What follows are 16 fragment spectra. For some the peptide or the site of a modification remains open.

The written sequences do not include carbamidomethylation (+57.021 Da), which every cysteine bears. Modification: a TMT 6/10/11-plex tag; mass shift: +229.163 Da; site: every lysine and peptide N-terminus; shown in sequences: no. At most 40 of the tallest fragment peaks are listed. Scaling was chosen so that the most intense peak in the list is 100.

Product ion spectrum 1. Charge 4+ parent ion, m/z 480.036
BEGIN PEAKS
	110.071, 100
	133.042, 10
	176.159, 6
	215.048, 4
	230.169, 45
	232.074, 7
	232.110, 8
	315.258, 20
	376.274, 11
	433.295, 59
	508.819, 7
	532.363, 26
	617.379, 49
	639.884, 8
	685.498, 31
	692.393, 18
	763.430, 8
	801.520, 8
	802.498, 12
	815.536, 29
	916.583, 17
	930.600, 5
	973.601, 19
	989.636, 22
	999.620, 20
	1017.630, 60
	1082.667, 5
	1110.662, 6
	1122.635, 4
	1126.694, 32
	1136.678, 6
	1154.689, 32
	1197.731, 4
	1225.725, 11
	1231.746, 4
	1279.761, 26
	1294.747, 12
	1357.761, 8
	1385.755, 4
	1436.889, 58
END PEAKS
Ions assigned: 376.274 = y1 +K, 433.295 = y2 +G, 532.363 = y3 +V, 692.393 = y4 +C, 763.430 = y5 +A, 815.536 = b3 +KLD, 916.583 = b4 +T, 1017.630 = b5 +T, 1154.689 = b6 +H, 1225.725 = b7 +A, 1385.755 = b8 +C, 999.620 = b5-H2O, 1136.678 = b6-H2O, 989.636 = a5, 1126.694 = a6, 1197.731 = a7, 1357.761 = a8, 232.074 = int. AC, 110.071 = H immonium, 133.042 = C(cam) immonium, 230.169 = cleaved tag
Peptide call: KLDTTHACVGK [confident, 99%]
PTMs: only the fixed ones
Intensity explained: 65%
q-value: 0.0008

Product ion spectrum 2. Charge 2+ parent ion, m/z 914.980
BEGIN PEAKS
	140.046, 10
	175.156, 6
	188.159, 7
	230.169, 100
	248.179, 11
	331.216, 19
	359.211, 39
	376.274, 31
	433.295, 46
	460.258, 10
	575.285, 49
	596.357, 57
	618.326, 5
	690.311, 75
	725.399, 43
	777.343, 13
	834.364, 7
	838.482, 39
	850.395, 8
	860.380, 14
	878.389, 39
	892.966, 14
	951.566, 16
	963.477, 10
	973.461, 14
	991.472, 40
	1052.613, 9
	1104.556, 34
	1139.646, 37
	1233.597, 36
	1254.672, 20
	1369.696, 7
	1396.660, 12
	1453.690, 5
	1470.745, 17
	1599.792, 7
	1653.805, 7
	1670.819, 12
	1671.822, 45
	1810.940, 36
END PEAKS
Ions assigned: 376.274 = y1 +K, 433.295 = y2 +G, 596.357 = y3 +Y, 725.399 = y4 +E, 838.482 = y5 +L, 1254.672 = y9, 1470.745 = y11 +SE, 359.211 = b1 +E, 575.285 = b3 +SE, 991.472 = b7, 1104.556 = b8 +L, 1233.597 = b9 +E, 1396.660 = b10 +Y, 1453.690 = b11 +G, 973.461 = b7-H2O, 331.216 = a1, 963.477 = a7, 230.169 = cleaved tag
Peptide call: ESEESTVLEYGK [leaning, 70%]

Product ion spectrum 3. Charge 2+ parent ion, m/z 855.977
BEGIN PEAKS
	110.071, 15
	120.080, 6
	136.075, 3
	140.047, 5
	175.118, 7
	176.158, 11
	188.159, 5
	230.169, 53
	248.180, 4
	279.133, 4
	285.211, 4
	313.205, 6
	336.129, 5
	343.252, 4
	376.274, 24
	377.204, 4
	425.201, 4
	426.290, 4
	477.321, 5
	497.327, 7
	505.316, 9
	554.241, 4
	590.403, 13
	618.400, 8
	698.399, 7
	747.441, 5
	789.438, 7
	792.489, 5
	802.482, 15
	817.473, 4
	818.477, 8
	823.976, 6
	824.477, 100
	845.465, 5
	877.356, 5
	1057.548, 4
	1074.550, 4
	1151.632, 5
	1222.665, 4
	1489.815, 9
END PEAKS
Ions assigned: 376.274 = y1 +K, 477.321 = y2 +T, 590.403 = y3 +L, 802.482 = y5 +PD, 377.204 = b1 +M(+15.99), 426.290 = b2-CH4SO, 497.327 = b3-CH4SO, 698.399 = b5-CH4SO, 845.465 = b6-CH4SO, 1057.548 = b8-CH4SO, 823.976 = parent-CH4SO++, 120.080 = F immonium, 230.169 = cleaved tag
Peptide call: M(+15.99)LASNFPDLTK [confident, 99%]
PTMs: oxidation on M1
Intensity explained: 38%
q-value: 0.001

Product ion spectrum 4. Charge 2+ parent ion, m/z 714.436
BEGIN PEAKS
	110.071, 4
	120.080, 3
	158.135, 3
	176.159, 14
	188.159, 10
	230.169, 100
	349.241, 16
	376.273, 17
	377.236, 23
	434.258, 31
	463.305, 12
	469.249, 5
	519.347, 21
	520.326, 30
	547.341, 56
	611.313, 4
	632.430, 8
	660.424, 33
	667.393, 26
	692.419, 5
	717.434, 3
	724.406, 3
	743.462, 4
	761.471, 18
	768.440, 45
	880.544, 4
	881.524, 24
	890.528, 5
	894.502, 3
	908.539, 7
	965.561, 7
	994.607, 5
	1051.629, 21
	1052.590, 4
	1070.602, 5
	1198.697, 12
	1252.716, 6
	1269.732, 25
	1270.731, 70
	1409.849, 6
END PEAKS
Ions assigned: 376.273 = y1 +K, 463.305 = y2 +S, 520.326 = y3 +G, 667.393 = y4 +F, 768.440 = y5 +T, 881.524 = y6 +I, 994.607 = y7 +L, 1051.629 = y8 +G, 377.236 = b1 +F, 434.258 = b2 +G, 547.341 = b3 +L, 660.424 = b4 +I, 761.471 = b5 +T, 908.539 = b6 +F, 965.561 = b7 +G, 1052.590 = b8 +S, 743.462 = b5-H2O, 890.528 = b6-H2O, 349.241 = a1, 519.347 = a3, 632.430 = a4, 880.544 = a6, 120.080 = F immonium, 230.169 = cleaved tag
Peptide call: FGLITFGSK [confident, 99%]
PTMs: only the fixed ones
Intensity explained: 75%
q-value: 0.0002

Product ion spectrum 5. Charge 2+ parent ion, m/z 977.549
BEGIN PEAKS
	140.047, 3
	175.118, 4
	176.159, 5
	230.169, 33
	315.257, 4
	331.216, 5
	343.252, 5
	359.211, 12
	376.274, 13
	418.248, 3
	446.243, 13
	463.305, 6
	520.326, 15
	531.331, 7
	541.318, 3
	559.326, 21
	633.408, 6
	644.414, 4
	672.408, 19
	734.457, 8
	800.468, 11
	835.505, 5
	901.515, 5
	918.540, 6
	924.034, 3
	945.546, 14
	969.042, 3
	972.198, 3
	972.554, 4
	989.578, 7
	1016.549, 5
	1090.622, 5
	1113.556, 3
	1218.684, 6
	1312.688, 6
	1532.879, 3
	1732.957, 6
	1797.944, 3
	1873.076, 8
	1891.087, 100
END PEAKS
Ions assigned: 376.274 = y1 +K, 463.305 = y2 +S, 520.326 = y3 +G, 633.408 = y4 +L, 734.457 = y5 +T, 835.505 = y6 +T, 359.211 = b1 +E, 446.243 = b2 +S, 559.326 = b3 +L, 672.408 = b4 +I, 800.468 = b5 +Q, 901.515 = b6 +T, 972.554 = b7 +A, 918.540 = y7-CH4SO, 989.578 = y8-CH4SO, 1090.622 = y9-CH4SO, 1218.684 = y10-CH4SO, 541.318 = b3-H2O, 331.216 = a1, 418.248 = a2, 531.331 = a3, 644.414 = a4, 945.546 = parent-CH4SO++, 230.169 = cleaved tag
Peptide call: ESLIQTAM(+15.99)TTLGSK [confident, 99%]
PTMs: oxidation on M8
Intensity explained: 58%
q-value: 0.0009

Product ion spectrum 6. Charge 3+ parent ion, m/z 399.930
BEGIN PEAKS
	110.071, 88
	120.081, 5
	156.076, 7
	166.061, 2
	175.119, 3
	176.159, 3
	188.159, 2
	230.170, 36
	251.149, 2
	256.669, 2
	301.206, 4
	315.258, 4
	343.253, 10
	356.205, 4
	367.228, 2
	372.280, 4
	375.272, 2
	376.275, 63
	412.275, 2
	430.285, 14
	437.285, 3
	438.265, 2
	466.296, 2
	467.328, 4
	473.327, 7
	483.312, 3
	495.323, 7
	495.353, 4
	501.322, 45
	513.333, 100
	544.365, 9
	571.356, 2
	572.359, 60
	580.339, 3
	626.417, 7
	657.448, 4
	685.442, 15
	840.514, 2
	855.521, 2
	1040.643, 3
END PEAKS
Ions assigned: 376.275 = y1 +K, 513.333 = y2 +H, 626.417 = y3 +L, 855.521 = y6 +SAA, 343.253 = b1 +I, 430.285 = b2 +S, 501.322 = b3 +A, 572.359 = b4 +A, 685.442 = b5 +L, 495.323 = y2-H2O, 412.275 = b2-H2O, 483.312 = b3-H2O, 315.258 = a1, 473.327 = a3, 544.365 = a4, 657.448 = a5, 251.149 = int. LH, 110.071 = H immonium, 230.170 = cleaved tag
Peptide call: ISAALHK [confident, 99%]
PTMs: only the fixed ones
Intensity explained: 88%
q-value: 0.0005

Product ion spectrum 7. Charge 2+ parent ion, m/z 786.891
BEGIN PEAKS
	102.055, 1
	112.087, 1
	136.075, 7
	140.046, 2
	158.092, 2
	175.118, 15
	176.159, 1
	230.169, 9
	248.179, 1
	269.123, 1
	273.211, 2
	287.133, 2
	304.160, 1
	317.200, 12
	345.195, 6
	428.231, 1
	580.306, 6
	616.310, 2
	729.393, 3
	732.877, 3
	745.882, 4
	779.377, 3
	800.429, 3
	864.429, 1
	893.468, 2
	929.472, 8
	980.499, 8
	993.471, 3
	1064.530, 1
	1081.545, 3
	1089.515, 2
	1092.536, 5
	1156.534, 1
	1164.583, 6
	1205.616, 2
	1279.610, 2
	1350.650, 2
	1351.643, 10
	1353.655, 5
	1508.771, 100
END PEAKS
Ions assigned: 175.118 = y1 +R, 304.160 = y2 +E, 580.306 = y4 +YI, 893.468 = y7 +LAE, 980.499 = y8 +S, 1081.545 = y9 +T, 345.195 = b1 +D, 864.429 = b6, 993.471 = b7 +E, 1156.534 = b8 +Y, 158.092 = y1-NH3, 287.133 = y2-NH3, 1164.583 = y10-CH4SO, 428.231 = b2-CH4SO, 616.310 = b4-CH4SO, 729.393 = b5-CH4SO, 800.429 = b6-CH4SO, 929.472 = b7-CH4SO, 1092.536 = b8-CH4SO, 1205.616 = b9-CH4SO, 317.200 = a1, 102.055 = E immonium, 112.087 = R-NH3 immonium, 136.075 = Y immonium, 230.169 = cleaved tag
Peptide call: DM(+15.99)TSLAEYIER [confident, 99%]
PTMs: oxidation on M2
Intensity explained: 45%
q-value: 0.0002

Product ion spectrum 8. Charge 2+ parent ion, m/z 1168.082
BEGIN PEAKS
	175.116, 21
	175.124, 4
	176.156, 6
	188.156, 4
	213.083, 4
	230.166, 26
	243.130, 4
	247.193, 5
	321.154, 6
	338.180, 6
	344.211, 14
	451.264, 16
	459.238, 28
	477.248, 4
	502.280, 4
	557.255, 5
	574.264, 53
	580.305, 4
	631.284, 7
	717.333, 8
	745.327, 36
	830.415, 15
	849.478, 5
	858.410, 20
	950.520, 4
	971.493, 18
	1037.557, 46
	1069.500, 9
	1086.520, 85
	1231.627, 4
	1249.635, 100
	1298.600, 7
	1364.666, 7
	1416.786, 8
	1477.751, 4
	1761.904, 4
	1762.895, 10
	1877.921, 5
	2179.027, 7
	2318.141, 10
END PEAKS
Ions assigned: 175.116 = y1 +R, 338.180 = y2 +Y, 451.264 = y3 +L, 580.305 = y4 +E, 849.478 = y7 +GVI, 950.520 = y8 +T, 1037.557 = y9 +S, 1249.635 = y11 +PD, 1364.666 = y12 +D, 1477.751 = y13 +L, 1761.904 = y16 +GNI, 344.211 = b1 +N, 459.238 = b2 +D, 574.264 = b3 +D, 631.284 = b4 +G, 745.327 = b5 +N, 858.410 = b6 +I, 971.493 = b7 +L, 1086.520 = b8 +D, 1298.600 = b10 +PD, 321.154 = y2-NH3, 1231.627 = y11-H2O, 1069.500 = b8-NH3, 717.333 = a5, 830.415 = a6, 213.083 = int. DP, 243.130 = int. IE, 557.255 = int. PDSTGV, 230.166 = cleaved tag
Peptide call: NDDGNILDPDSTGVIELYR [confident, 99%]
PTMs: only the fixed ones
Intensity explained: 90%
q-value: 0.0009

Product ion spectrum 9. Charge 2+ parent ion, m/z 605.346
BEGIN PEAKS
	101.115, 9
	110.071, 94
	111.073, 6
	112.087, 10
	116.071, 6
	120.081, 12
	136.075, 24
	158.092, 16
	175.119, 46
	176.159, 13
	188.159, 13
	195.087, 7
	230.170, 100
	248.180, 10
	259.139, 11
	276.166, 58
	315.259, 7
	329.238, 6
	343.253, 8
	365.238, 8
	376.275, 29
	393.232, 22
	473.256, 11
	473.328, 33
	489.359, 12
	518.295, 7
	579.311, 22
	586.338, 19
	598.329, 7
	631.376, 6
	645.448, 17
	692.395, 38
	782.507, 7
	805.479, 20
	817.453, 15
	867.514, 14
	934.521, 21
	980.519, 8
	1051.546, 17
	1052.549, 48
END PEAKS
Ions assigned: 175.119 = y1 +R, 276.166 = y2 +T, 518.295 = y4 +IE, 631.376 = y5 +L, 817.453 = y6 +W, 393.232 = b1 +Y, 579.311 = b2 +W, 692.395 = b3 +L, 805.479 = b4 +I, 934.521 = b5 +E, 158.092 = y1-NH3, 259.139 = y2-NH3, 365.238 = a1, 112.087 = R-NH3 immonium, 136.075 = Y immonium, 230.170 = cleaved tag
Peptide call: YWLIETR [confident, 99%]
PTMs: only the fixed ones
Intensity explained: 51%
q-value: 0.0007

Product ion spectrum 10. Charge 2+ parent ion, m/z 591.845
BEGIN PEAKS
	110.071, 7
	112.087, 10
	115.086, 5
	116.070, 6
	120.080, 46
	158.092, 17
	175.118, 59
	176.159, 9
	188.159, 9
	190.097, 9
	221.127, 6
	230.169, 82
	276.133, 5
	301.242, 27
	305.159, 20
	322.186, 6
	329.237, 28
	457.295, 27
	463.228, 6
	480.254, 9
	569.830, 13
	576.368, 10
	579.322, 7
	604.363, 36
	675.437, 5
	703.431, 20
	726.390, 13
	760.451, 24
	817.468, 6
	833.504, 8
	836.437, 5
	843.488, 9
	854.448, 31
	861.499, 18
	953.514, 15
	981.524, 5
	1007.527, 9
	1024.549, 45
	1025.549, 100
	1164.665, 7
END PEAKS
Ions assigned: 175.118 = y1 +R, 322.186 = y2 +F, 480.254 = y4 +GT, 579.322 = y5 +V, 726.390 = y6 +F, 854.448 = y7 +Q, 329.237 = b1 +V, 457.295 = b2 +Q, 604.363 = b3 +F, 703.431 = b4 +V, 760.451 = b5 +G, 861.499 = b6 +T, 158.092 = y1-NH3, 305.159 = y2-NH3, 463.228 = y4-NH3, 836.437 = y7-H2O, 843.488 = b6-H2O, 301.242 = a1, 576.368 = a3, 675.437 = a4, 833.504 = a6, 276.133 = int. QF, 112.087 = R-NH3 immonium, 120.080 = F immonium, 230.169 = cleaved tag
Peptide call: VQFVGTFR [confident, 99%]
PTMs: only the fixed ones
Intensity explained: 68%
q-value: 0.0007

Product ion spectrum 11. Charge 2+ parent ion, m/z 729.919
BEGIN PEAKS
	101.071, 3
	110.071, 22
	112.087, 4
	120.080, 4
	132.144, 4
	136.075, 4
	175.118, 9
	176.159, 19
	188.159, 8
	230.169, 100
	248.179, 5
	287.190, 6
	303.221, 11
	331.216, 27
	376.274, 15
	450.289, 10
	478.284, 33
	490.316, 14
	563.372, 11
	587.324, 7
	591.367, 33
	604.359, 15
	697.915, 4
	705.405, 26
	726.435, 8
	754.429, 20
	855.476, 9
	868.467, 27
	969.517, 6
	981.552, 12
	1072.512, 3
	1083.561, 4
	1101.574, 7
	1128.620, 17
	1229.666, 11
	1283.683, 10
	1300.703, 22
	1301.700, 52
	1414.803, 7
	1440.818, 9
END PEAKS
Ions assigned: 376.274 = y1 +K, 490.316 = y2 +N, 604.359 = y3 +N, 705.405 = y4 +T, 868.467 = y5 +Y, 981.552 = y6 +L, 1128.620 = y7 +F, 331.216 = b1 +T, 478.284 = b2 +F, 591.367 = b3 +L, 754.429 = b4 +Y, 855.476 = b5 +T, 969.517 = b6 +N, 1083.561 = b7 +N, 303.221 = a1, 450.289 = a2, 563.372 = a3, 726.435 = a4, 120.080 = F immonium, 136.075 = Y immonium, 230.169 = cleaved tag
Peptide call: TFLYTNNK [confident, 99%]
PTMs: only the fixed ones
Intensity explained: 66%
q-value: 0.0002

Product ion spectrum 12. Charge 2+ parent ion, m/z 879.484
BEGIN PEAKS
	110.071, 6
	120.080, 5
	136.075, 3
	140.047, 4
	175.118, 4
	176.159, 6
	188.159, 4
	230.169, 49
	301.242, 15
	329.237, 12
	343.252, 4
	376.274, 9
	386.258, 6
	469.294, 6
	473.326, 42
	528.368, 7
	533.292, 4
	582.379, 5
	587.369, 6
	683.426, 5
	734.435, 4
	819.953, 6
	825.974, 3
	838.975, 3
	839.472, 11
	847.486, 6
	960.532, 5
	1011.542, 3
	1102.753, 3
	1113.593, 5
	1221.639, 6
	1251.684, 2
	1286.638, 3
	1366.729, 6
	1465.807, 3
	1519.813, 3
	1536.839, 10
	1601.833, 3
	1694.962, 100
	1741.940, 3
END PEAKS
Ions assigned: 376.274 = y1 +K, 473.326 = y2 +P, 587.369 = y3 +N, 734.435 = y4 +F, 1011.542 = y6 +YN, 329.237 = b1 +V, 386.258 = b2 +G, 533.292 = b3 +M(+15.99), 469.294 = b3-CH4SO, 582.379 = b4-CH4SO, 683.426 = b5-CH4SO, 960.532 = b7-CH4SO, 1221.639 = b9-CH4SO, 301.242 = a1, 847.486 = parent-CH4SO++, 120.080 = F immonium, 136.075 = Y immonium, 230.169 = cleaved tag
Peptide call: VGM(+15.99)ITYNFNPK [confident, 99%]
PTMs: oxidation on M3
Intensity explained: 49%
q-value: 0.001

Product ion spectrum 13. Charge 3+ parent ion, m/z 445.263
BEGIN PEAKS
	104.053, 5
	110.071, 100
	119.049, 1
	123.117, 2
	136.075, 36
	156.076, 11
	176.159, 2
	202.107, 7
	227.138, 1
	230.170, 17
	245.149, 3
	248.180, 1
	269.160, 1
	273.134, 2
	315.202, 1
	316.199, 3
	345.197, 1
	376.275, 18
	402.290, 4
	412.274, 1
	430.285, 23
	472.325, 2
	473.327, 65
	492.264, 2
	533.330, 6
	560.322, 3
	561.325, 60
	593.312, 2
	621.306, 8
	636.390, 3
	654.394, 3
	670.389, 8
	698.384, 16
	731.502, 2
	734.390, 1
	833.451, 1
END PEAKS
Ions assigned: 376.275 = y1 +K, 473.327 = y2 +P, 636.390 = y3 +Y, 430.285 = b2 +SI, 561.325 = b3 +M, 698.384 = b4 +H, 412.274 = b2-H2O, 402.290 = a2, 533.330 = a3, 670.389 = a4, 104.053 = M immonium, 110.071 = H immonium, 136.075 = Y immonium, 230.170 = cleaved tag
Peptide call: SIMHYPK [fairly confident, 95%]
PTMs: only the fixed ones
Intensity explained: 85%
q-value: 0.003

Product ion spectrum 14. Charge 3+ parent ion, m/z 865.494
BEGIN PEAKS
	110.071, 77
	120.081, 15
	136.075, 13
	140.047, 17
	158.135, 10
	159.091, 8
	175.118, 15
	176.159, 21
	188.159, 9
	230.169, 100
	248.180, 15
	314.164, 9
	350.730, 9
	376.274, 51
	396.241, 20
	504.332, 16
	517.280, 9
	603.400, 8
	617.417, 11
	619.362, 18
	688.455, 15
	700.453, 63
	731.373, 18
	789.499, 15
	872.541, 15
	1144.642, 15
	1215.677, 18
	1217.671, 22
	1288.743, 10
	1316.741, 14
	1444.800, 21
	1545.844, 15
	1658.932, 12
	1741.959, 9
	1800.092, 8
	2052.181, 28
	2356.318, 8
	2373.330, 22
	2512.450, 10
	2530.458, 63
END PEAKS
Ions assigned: 376.274 = y1 +K, 504.332 = y2 +Q, 617.417 = y3 +L, 688.455 = y4 +A, 789.499 = y5 +T, 517.280 = b3 +TGE, 731.373 = b5 +VD, 1217.671 = b7 +KE, 1316.741 = b8 +V, 1444.800 = b9 +Q, 1545.844 = b10 +T, 1658.932 = b11 +L, 872.541 = y6-CH4SO, 1800.092 = y12-CH4SO, 1741.959 = b12-CH4SO, 1288.743 = a8, 230.169 = cleaved tag
Peptide call: TGEVDKEVQTLM(+15.99)TALQK [confident, 99%]
PTMs: oxidation on M12
Intensity explained: 42%
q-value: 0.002

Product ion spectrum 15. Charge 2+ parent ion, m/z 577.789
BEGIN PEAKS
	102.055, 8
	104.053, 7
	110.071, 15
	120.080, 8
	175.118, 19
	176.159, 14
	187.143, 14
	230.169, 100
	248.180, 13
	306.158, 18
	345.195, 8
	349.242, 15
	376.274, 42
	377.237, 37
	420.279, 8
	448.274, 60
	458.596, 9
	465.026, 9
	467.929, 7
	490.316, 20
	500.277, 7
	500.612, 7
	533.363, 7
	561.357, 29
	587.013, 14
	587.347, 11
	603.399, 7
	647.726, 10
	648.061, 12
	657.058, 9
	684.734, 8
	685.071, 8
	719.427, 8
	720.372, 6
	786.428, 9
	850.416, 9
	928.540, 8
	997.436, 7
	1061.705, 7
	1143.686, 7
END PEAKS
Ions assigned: 175.118 = y1 +R, 306.158 = y2 +M, 345.195 = b1 +D, 720.372 = b4 +VFE, 102.055 = E immonium, 104.053 = M immonium, 120.080 = F immonium, 230.169 = cleaved tag
Peptide call: DVFEEMR [fairly confident, 90%]
PTMs: only the fixed ones
Intensity explained: 28%
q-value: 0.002

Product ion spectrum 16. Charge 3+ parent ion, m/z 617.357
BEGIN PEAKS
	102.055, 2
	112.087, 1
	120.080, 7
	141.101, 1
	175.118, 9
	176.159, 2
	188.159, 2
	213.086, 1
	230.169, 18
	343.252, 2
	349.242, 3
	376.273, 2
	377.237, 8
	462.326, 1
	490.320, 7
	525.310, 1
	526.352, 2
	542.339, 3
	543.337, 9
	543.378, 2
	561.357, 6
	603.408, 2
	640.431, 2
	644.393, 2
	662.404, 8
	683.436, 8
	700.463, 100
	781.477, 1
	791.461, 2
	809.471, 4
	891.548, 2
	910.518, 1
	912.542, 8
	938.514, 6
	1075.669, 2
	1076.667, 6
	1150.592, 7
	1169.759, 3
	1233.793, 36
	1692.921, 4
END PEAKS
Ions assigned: 175.118 = y1 +R, 603.408 = y3 +AK, 700.463 = y4 +P, 912.542 = y6 +PD, 377.237 = b1 +F, 490.320 = b2 +L, 561.357 = b3 +A, 662.404 = b4 +T, 809.471 = b5 +F, 938.514 = b6 +E, 1150.592 = b8 +PD, 683.436 = y4-NH3, 644.393 = b4-H2O, 791.461 = b5-H2O, 349.242 = a1, 462.326 = a2, 781.477 = a5, 910.518 = a6, 213.086 = int. PD, 526.352 = int. PAK, 102.055 = E immonium, 112.087 = R-NH3 immonium, 120.080 = F immonium, 230.169 = cleaved tag
Peptide call: FLATFEPDPAKR [confident, 99%]
PTMs: only the fixed ones
Intensity explained: 73%
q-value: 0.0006

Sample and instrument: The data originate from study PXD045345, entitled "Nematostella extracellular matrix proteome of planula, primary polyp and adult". Organism(s): Nematostella vectensis. Peptides were generated by digestion with trypsin. The instrument in this experiment was Q Exactive.